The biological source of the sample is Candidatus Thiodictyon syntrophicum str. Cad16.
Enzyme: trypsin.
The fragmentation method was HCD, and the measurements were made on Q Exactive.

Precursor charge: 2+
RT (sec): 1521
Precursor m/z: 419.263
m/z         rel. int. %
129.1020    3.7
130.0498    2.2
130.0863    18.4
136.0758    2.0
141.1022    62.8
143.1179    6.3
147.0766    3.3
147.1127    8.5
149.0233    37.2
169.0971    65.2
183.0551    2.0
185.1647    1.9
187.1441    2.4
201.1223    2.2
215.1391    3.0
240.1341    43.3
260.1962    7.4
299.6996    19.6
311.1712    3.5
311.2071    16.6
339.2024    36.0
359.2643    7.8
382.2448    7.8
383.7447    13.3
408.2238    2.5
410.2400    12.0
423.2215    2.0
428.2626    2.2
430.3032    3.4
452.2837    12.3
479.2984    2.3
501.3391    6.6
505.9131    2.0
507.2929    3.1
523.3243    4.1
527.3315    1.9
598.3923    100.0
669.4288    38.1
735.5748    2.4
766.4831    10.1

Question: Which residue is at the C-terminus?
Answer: Lysine, written K.

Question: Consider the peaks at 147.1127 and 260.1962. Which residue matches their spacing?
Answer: Here the gap is 113.0835, a match for leucine or isoleucine (L/I) with its residue mass of 113.0841.

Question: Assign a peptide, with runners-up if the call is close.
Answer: APAPAAVIK, probability 99%

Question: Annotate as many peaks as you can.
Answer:
- 598.3923: y6
- 169.0971: b2
- 141.1022: a2
- 240.1341: b3
- 669.4288: y7
- 339.2024: int PAAV
- 299.6996: y6 2+
- 130.0863: y1-NH3
- 383.7447: y8 2+
- 452.2837: int PAAVI
- 766.4831: y8
- 147.1127: y1
- 359.2643: y3
- 260.1962: y2
- 501.3391: y5
- 129.1020: y1-H2O
- 311.1712: int APAA
- 430.3032: y4
- 507.2929: int PAPAAV
- 408.2238: b5

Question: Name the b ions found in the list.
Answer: b2, b3 and b5.

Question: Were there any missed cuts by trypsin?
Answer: None present.

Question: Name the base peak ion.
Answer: At m/z 598.3923: y6, corresponding to the last 6 residues (PAAVIK), charge 1+.

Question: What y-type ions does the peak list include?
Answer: y1, y2, y3, y4, y5, y6, y7 and y8.